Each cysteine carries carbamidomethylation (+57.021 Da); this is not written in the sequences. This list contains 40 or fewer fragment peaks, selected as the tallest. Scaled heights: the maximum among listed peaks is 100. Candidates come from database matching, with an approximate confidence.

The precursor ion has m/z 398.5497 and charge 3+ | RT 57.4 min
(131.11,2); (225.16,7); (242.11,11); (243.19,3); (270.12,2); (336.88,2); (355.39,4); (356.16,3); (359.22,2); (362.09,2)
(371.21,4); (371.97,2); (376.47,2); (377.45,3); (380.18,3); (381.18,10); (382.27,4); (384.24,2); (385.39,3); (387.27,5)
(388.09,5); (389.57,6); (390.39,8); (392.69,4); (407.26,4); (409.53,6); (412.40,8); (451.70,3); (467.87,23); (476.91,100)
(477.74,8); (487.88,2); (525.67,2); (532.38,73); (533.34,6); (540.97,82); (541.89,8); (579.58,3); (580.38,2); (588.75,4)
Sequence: IQELMERFK (confidence 99%)
Elemental formula: C53H88N14O15S
Monoisotopic mass: 1192.6274 Da
Mass error: -0.1 ppm
Share of listed intensity explained: 55%
Bonds covered: 3 of 8
Taxon: Bacillus subtilis
Neutral mass: 1192.627 Da
What each peak is: [(412.40, "y6 2+"), (476.91, "y7 2+"), (540.97, "y8 2+"), (242.11, "b2"), (371.21, "b3"), (467.87, "y7-H2O 2+"), (225.16, "b2-NH3")]

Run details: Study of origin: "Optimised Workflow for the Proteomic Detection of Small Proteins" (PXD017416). The sample comes from Bacillus subtilis subsp. subtilis str. 168. Recorded for this sample: strain: 168 trp+; material: cells; extract: Lys-C digest; method: LTQ Orbitrap Elite, CID. Fragmented using CID. Fragment tolerance: 0.5 m/z.